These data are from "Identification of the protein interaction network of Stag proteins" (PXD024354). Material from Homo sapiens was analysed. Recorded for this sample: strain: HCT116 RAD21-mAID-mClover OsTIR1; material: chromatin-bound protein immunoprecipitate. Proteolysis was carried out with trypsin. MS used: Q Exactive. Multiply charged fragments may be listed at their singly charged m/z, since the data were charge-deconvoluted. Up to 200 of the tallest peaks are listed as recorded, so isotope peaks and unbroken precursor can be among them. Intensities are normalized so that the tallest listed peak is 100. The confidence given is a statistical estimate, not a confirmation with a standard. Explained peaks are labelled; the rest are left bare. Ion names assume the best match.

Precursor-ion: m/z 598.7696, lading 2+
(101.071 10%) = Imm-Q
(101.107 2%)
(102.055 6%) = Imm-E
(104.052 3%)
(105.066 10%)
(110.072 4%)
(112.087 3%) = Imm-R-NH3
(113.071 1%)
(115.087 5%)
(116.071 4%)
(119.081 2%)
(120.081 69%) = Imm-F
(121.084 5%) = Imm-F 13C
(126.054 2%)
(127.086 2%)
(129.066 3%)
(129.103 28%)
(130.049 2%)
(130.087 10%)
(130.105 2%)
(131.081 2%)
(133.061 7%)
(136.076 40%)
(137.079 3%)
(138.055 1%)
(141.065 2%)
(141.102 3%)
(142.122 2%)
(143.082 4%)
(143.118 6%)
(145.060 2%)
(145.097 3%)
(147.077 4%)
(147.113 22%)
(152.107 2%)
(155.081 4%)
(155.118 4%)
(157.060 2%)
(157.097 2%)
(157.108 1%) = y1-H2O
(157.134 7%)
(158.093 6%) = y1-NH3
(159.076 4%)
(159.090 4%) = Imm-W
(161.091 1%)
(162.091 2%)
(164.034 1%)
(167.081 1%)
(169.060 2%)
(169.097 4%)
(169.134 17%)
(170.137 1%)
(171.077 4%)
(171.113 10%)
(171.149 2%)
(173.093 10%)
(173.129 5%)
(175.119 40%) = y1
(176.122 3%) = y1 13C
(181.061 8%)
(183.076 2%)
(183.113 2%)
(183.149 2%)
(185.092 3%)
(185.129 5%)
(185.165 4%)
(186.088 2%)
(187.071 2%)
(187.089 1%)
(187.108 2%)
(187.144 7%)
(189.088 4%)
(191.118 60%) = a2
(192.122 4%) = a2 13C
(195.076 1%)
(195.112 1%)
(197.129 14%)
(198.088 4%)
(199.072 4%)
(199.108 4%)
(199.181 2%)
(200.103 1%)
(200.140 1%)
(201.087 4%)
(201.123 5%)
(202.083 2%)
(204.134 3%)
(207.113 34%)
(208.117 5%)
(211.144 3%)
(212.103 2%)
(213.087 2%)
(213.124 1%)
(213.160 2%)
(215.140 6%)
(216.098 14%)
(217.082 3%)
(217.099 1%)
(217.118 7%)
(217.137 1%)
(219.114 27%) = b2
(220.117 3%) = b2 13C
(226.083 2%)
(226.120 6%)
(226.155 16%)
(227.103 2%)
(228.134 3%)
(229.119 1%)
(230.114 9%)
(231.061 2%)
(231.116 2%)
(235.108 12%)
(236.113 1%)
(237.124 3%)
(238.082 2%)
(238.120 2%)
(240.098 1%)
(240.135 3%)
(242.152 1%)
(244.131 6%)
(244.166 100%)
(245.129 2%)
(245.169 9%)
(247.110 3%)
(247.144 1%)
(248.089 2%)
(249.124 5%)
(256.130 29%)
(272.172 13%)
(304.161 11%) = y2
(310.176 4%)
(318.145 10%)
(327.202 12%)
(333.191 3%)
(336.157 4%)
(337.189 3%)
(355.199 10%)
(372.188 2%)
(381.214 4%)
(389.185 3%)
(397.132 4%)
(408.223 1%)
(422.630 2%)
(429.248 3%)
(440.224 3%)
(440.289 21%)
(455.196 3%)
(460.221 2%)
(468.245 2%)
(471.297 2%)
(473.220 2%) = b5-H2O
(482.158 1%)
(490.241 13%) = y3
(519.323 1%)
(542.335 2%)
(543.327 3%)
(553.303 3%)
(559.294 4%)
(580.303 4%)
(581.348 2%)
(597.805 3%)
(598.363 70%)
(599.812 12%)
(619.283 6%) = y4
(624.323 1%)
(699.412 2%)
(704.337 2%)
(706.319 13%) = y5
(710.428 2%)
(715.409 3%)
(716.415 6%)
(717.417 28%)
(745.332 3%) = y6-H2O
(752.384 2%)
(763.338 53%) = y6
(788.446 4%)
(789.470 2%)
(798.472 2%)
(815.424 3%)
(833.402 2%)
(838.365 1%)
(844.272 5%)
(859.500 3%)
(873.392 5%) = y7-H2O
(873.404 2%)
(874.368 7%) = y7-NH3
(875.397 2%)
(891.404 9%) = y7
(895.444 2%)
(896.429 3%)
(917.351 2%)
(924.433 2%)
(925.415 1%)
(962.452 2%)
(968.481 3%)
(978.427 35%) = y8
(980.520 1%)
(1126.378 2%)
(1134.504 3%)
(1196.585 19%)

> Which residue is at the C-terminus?
Arginine, written R.

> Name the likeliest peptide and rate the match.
{"AFSQGSEWER": "99%"}

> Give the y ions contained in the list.
y1, y2, y3, y4, y5, y6, y7 and y8.

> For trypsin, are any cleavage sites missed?
Zero.

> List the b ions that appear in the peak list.
b2.